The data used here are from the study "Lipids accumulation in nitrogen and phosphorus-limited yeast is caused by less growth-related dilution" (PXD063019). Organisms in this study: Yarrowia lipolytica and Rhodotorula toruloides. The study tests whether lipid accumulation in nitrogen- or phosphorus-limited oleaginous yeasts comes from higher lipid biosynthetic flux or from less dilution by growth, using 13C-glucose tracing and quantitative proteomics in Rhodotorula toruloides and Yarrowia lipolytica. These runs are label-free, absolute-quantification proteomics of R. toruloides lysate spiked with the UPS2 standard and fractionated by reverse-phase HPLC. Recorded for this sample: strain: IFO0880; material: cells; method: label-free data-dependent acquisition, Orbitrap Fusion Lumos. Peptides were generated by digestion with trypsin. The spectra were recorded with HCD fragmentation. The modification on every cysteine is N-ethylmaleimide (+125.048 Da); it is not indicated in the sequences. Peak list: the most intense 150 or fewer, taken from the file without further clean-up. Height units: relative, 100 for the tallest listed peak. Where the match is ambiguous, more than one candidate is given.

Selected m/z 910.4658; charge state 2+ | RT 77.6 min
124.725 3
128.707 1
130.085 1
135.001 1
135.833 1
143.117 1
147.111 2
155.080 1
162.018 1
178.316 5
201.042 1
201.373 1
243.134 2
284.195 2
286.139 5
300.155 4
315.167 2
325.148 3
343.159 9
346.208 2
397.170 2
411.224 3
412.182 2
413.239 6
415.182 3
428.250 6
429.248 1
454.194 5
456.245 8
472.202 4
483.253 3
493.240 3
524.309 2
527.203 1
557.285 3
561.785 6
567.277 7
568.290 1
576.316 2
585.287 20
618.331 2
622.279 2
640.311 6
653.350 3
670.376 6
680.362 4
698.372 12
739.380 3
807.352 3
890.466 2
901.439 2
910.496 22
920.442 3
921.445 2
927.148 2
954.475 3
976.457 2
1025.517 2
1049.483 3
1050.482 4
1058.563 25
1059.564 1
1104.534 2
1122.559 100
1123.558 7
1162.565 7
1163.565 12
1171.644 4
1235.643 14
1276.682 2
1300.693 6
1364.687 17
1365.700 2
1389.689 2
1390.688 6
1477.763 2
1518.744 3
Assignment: GDLGIEIPASQVFM(+15.99)AQK
Confidence: 99%
Modifications: oxidation on M14 | Monoisotopic mass: 1818.9186 Da | Precursor mass error: -0.8 ppm | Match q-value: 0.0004 | Order not shown by the fragments: G1-L3, S10-Q11, A15-Q16
Annotation: 147.111 = y1, 346.208 = y3, 493.240 = y4, 640.311 = y5, 739.380 = y6, 954.475 = y8, 1025.517 = y9, 1122.559 = y10, 561.785 = y10^2+, 1235.643 = y11, 618.331 = y11^2+, 1364.687 = y12, 1477.763 = y13, 286.139 = b3, 343.159 = b4, 456.245 = b5, 585.287 = b6, 698.372 = b7, 130.085 = y1-17, 429.248 = y4-64, 576.316 = y5-64, 890.466 = y8-64, 1058.563 = y10-64, 1171.644 = y11-64, 1300.693 = y12-64, 325.148 = b4-18, 567.277 = b6-18, 680.362 = b7-18, 315.167 = a4, 428.250 = a5, 670.376 = a7, 243.134 = internal IE, 284.195 = internal LGI, 300.155 = internal GIE, 411.224 = internal EIPA, 413.239 = internal LGIE, 483.253 = internal PASQV, 1059.564 = y10-64 isotope, 1123.558 = y10 isotope, 1365.700 = y12 isotope